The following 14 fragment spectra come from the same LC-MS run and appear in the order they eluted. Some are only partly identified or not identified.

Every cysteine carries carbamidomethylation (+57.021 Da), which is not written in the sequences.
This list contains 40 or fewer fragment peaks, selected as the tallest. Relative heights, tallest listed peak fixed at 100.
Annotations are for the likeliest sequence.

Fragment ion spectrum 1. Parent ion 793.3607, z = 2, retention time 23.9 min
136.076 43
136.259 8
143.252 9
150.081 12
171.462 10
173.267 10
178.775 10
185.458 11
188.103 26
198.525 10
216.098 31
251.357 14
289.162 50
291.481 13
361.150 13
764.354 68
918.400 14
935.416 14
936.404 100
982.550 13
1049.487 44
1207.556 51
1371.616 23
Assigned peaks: 289.162 = y2; 764.354 = y7; 936.404 = y9; 1049.487 = y10; 1207.556 = y12; 216.098 = b2; 918.400 = y9-H2O; 361.150 = b3-H2O; 188.103 = a2; 136.076 = Y immonium
Likeliest peptide: NTYGTLGDGTTTN(deam)NR (90%)
Modified residues: deamidation on N13
Calculated monoisotopic mass: 1584.7016 Da
Matched intensity: 74%
Bond coverage: 6 of 14

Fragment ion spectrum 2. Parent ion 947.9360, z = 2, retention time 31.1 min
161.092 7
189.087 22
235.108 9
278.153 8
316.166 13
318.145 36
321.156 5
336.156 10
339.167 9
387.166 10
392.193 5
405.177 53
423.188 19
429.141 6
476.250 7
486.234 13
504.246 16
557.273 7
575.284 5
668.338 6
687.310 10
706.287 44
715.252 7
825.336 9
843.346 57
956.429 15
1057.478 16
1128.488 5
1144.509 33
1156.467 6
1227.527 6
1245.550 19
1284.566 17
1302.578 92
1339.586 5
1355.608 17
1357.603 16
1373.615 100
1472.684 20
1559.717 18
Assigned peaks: 278.153 = y2; 706.287 = y5; 843.346 = y6; 956.429 = y7; 1057.478 = y8; 1144.509 = y9; 1245.550 = y10; 1302.578 = y11; 1373.615 = y12; 687.310 = y12 2+; 1472.684 = y13; 1559.717 = y14; 189.087 = b2; 336.156 = b3; 423.188 = b4; 825.336 = y6-H2O; 1284.566 = y11-H2O; 1355.608 = y12-H2O; 318.145 = b3-H2O; 405.177 = b4-H2O; 504.246 = b5-H2O; 575.284 = b6-H2O; 161.092 = a2; 235.108 = int(FS); 429.141 = int(D(-h2o)W(ox)E)
Likeliest peptide: STFSVAGTSTLHD(-h2o)W(ox)EMK (90%)
Modified residues: dehydration on D13 and oxidation on W14
Calculated monoisotopic mass: 1893.8567 Da
Matched intensity: 85%
Bond coverage: 12 of 16

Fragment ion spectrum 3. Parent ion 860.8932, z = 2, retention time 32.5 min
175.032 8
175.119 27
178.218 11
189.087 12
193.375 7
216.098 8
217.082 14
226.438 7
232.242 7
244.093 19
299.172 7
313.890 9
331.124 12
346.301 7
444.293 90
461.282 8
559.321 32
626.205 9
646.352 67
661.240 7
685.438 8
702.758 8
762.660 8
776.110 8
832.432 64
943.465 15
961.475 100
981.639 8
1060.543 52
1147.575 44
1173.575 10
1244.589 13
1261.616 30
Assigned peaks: 175.119 = y1; 444.293 = y4; 559.321 = y5; 646.352 = y6; 832.432 = y7; 961.475 = y8; 1060.543 = y9; 1147.575 = y10; 1261.616 = y11; 217.082 = b2; 331.124 = b3; 661.240 = b6; 943.465 = y8-H2O; 1244.589 = y11-NH3; 189.087 = a2; 216.098 = int(EN-CO); 244.093 = int(EN)
Likeliest peptide: SENENSVEWSN(deam)GIVR (99%)
Modified residues: deamidation on N11
Calculated monoisotopic mass: 1719.7700 Da
Matched intensity: 82%
Bond coverage: 11 of 14

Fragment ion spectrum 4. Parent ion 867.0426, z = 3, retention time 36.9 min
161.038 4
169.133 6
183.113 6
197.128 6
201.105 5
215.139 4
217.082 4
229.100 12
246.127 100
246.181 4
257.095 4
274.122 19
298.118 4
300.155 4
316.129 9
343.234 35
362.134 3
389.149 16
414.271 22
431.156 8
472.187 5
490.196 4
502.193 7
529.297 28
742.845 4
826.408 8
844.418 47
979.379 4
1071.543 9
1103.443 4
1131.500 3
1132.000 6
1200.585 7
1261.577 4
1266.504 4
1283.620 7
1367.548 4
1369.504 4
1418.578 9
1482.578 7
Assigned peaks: 246.181 = y2; 343.234 = y3; 414.271 = y4; 529.297 = y5; 844.418 = y7; 1071.543 = y10; 1200.585 = y11; 742.845 = y13 2+; 274.122 = b2; 389.149 = b3; 490.196 = b4; 826.408 = y7-H2O; 1283.620 = y12-CH4SO; 472.187 = b4-H2O; 246.127 = a2; 169.133 = int(PV-CO); 197.128 = int(PV); 217.082 = int(DT); 316.129 = int(PW(diox)); 431.156 = int(PW(diox)D); 502.193 = int(PW(diox)DA)
Likeliest peptide: CLDTYADFEHM(ox)EGGIPW(diox)DAPVK (85%)
Modified residues: oxidation on M11 and dioxidation on W17
Calculated monoisotopic mass: 2598.1043 Da
Matched intensity: 79%
Bond coverage: 11 of 21

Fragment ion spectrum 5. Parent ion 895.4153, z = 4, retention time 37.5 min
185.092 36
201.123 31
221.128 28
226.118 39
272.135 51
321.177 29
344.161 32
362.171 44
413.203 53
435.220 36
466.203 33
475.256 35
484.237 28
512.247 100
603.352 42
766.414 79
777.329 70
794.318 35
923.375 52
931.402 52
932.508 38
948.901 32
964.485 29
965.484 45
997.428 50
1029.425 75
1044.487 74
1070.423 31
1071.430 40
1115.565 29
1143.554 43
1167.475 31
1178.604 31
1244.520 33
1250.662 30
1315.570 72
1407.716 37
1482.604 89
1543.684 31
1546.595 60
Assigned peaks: 321.177 = y3; 435.220 = y4; 794.318 = y7; 1070.423 = y9; 1546.595 = y13; 1029.425 = y18 2+; 766.414 = b6; 1178.604 = b10; 1407.716 = b13; 1482.604 = y13-CH4SO; 997.428 = y18-CH4SO 2+; 344.161 = int(PTY-H2O); 362.171 = int(PTY); 413.203 = int(PSID); 475.256 = int(PTYL); 484.237 = int(PSIDA); 512.247 = int(PDGNK); 1071.430 = y9 isotope
Likeliest peptide: YKPTYLPSIDASALPDGNKPMTM(ox)FEDDENSSK at M+1 (55%); else YKPTYLPSIDASALPDGNKPM(ox)TMFEDDENSSK at M+1 (30%)
The fragments leave the site open.

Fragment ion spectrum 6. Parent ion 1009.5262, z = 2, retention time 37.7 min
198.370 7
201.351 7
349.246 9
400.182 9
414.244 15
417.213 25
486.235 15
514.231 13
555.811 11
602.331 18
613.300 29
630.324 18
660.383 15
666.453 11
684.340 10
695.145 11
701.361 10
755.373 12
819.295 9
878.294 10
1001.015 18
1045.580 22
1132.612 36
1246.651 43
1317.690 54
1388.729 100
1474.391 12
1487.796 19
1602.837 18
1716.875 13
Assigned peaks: 414.244 = y4; 660.383 = y6; 1045.580 = y10; 1132.612 = y11; 1246.651 = y12; 1317.690 = y13; 1388.729 = y14; 1487.796 = y15; 1716.875 = y17; 417.213 = b3; 630.324 = b5; 701.361 = b6; 400.182 = b3-NH3; 514.231 = b4-NH3; 613.300 = b5-NH3; 684.340 = b6-NH3; 755.373 = b7-NH3; 602.331 = a5; 1001.015 = p-NH3 2+
Likeliest peptide: (+26)-KFDNVAANSTNGLFVAAPR (85%)
Modified residues: an acetaldehyde adduct on the N-terminus
Calculated monoisotopic mass: 2017.0381 Da
Matched intensity: 80%
Bond coverage: 10 of 18

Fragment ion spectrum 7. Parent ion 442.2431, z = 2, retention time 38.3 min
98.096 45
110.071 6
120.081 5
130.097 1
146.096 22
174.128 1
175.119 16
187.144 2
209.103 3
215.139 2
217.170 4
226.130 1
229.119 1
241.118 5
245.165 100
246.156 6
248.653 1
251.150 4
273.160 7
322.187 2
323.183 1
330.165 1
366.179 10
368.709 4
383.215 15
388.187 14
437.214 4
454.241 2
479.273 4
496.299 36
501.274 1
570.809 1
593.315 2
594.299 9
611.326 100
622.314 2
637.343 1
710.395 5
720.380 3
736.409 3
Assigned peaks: 175.119 = y1; 246.156 = y2; 383.215 = y3; 496.299 = y4; 248.653 = y4 2+; 611.326 = y5; 710.395 = y6; 273.160 = b2; 388.187 = b3; 501.274 = b4; 479.273 = y4-NH3; 593.315 = y5-H2O; 594.299 = y5-NH3; 146.096 = a1; 245.165 = a2; 209.103 = int(HA); 229.119 = int(DL); 251.150 = int(LH); 322.187 = int(LHA); 366.179 = int(DLH); 437.214 = int(DLHA); 110.071 = H immonium; 120.081 = F immonium
Likeliest peptide: (+26)-FVDLHAR (65%)

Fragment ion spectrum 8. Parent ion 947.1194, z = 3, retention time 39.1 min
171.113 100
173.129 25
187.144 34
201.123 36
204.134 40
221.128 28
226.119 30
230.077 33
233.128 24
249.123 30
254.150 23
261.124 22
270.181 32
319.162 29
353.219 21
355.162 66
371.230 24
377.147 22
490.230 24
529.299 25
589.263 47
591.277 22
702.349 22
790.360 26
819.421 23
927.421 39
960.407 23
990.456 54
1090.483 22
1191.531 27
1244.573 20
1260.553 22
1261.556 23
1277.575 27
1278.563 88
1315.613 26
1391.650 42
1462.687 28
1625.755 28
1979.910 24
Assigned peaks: 204.134 = y2; 319.162 = y3; 790.360 = y7; 927.421 = y8; 1090.483 = y9; 1191.531 = y10; 1278.563 = y11; 1391.650 = y12; 1462.687 = y13; 1625.755 = y14; 1979.910 = y18; 990.456 = y18 2+; 171.113 = b2; 270.181 = b3; 371.230 = b4; 1260.553 = y11-H2O; 353.219 = b4-H2O; 173.129 = int(VT-CO); 201.123 = int(VT); 221.128 = int(TF-CO); 226.119 = int(PAG); 230.077 = int(DN); 249.123 = int(TF); 355.162 = int(PAGE); 377.147 = int(FDN); 490.230 = int(FDNL); 589.263 = int(PAGEYA); 1261.556 = y11-H2O isotope
Likeliest peptide: AVVTFDNLPAGEYAISTYHDENIN(deam)GK (99%)
Modified residues: deamidation on N24
Calculated monoisotopic mass: 2838.3348 Da
Matched intensity: 78%
Bond coverage: 14 of 25

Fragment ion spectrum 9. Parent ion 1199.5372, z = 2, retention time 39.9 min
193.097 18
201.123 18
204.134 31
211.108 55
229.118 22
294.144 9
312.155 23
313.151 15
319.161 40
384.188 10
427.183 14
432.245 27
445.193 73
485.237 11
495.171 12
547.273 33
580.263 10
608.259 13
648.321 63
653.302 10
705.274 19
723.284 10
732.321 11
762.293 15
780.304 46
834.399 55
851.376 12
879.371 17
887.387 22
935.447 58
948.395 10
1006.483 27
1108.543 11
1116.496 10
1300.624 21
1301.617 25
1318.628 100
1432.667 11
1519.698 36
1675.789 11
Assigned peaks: 204.134 = y2; 319.161 = y3; 432.245 = y4; 547.273 = y5; 648.321 = y6; 834.399 = y7; 935.447 = y8; 1006.483 = y9; 1318.628 = y12; 1432.667 = y13; 1519.698 = y14; 1675.789 = y16; 229.118 = b2; 445.193 = b4; 608.259 = b5; 723.284 = b6; 780.304 = b7; 879.371 = b8; 1300.624 = y12-H2O; 211.108 = b2-H2O; 312.155 = b3-H2O; 427.183 = b4-H2O; 705.274 = b6-H2O; 762.293 = b7-H2O; 948.395 = b9-H2O; 201.123 = a2; 580.263 = a5; 851.376 = a8; 313.151 = int(PNT); 384.188 = int(PNTA); 485.237 = int(PNTAT); 495.171 = int(TDYD); 1301.617 = y12-H2O isotope
Likeliest peptide: (ac)-VSTDYDGVSNPNTATWTDIDGK (90%)
Modified residues: acetylation on the N-terminus
Calculated monoisotopic mass: 2397.0608 Da
Matched intensity: 91%
Bond coverage: 16 of 21

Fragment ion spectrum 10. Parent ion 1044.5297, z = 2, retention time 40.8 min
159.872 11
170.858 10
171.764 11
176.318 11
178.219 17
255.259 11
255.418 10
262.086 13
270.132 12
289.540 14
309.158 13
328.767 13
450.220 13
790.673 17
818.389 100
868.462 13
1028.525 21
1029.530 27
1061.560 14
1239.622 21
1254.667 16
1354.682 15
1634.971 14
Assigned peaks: 450.220 = y4; 818.389 = y8; 1028.525 = y10; 1239.622 = y12; 309.158 = int(PNP); 1029.530 = y10 isotope
Likeliest peptide: FLLNM(ox)VNPNPLPGVDSTDK at M+1 (60%)

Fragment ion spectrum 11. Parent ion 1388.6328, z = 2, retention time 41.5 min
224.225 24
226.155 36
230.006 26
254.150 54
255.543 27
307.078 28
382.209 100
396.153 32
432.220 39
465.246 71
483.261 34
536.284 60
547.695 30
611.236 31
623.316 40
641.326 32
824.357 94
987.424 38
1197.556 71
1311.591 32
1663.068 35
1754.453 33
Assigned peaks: 432.220 = y4; 824.357 = y7; 987.424 = y8; 1197.556 = y10; 1311.591 = y11; 254.150 = b2; 382.209 = b3; 483.261 = b4; 641.326 = b6; 465.246 = b4-H2O; 536.284 = b5-H2O; 623.316 = b6-H2O; 226.155 = a2
Likeliest peptide: (+26)-NLQTASMASVTSM(ox)TNPLYNYDGNNK (35%)

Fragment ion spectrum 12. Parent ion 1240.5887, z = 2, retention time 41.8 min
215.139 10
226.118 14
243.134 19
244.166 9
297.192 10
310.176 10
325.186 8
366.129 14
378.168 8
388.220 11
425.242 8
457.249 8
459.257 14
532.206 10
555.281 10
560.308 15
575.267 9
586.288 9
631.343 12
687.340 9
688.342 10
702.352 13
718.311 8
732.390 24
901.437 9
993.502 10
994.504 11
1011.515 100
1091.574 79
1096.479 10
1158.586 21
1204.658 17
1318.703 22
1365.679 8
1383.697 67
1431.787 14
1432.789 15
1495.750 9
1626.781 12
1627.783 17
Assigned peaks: 310.176 = y2; 457.249 = y3; 586.288 = y4; 687.340 = y5; 1011.515 = y9; 1158.586 = y10; 1383.697 = y12; 1626.781 = y14; 1096.479 = b10; 993.502 = y9-H2O; 1365.679 = y12-H2O; 325.186 = int(PGGI); 366.129 = int(SYD); 378.168 = int(TEF); 555.281 = int(PGGITE); 688.342 = y5 isotope; 994.504 = y9-H2O isotope; 1627.783 = y14 isotope
Likeliest peptide: VSYDTTSVNEPQFPGGITEFYK at M+1 (90%)
Modified residues: none
Calculated monoisotopic mass: 2478.1591 Da
Matched intensity: 49%
Bond coverage: 8 of 21

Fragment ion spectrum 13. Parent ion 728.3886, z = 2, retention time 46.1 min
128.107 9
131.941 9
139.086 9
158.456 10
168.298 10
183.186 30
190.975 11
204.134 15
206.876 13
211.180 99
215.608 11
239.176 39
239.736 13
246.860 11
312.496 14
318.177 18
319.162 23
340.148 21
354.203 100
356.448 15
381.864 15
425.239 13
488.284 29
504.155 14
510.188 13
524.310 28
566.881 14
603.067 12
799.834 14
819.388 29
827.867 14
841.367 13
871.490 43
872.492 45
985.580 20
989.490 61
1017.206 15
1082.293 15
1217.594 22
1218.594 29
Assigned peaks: 204.134 = y2; 318.177 = y3; 488.284 = y5; 819.388 = y8; 989.490 = y10; 1217.594 = y12; 239.176 = b2; 354.203 = b3; 524.310 = b5; 211.180 = a2; 1218.594 = y12 isotope
Likeliest peptide: (+26)-LVDLGIDTDGLNGK (85%)
Modified residues: an acetaldehyde adduct on the N-terminus
Calculated monoisotopic mass: 1454.7617 Da
Matched intensity: 50%
Bond coverage: 8 of 13

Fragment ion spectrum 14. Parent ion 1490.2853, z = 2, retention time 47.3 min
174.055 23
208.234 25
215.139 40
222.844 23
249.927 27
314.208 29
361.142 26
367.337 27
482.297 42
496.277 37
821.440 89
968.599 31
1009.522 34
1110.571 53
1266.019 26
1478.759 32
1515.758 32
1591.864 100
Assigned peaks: 496.277 = y4; 821.440 = y7; 1009.522 = y9; 1110.571 = y10; 1591.864 = y15; 215.139 = b2; 314.208 = b3; 482.297 = b5-H2O
Likeliest peptide: TIVVSVNTN(deam)CVSLPGTILTSTPEVYVSK (45%); else TIVVSVN(deam)TNCVSLPGTILTSTPEVYVSK (40%)

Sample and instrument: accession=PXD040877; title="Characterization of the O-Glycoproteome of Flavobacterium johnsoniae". The biological material was derived from Flavobacterium johnsoniae UW101. Enzyme used for proteolysis: trypsin. Acquired on Orbitrap Fusion Lumos.